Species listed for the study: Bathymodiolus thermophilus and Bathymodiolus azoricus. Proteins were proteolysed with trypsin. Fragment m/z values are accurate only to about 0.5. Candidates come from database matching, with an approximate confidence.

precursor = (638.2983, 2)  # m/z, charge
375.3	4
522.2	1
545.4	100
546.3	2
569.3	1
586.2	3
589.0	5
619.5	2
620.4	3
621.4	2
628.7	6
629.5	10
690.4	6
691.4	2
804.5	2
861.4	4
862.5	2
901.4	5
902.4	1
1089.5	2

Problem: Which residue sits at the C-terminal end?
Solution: Lysine, written K.

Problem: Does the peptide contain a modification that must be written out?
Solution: Affirmative: oxidation on M9.

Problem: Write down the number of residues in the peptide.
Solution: 12 residues in total.

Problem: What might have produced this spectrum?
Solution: {"VSPMGNPAM(+15.99)PMK": 0.98}

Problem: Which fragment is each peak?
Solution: y3 (375.3), y6 (690.4), y8 (861.4), y10^2 (545.4), y11^2 (589.0), b6 (586.2), b9 (901.4), b6-NH3 (569.3), precursor-H2O^2 (629.5), y6 isotope (691.4), y8 isotope (862.5), b9 isotope (902.4)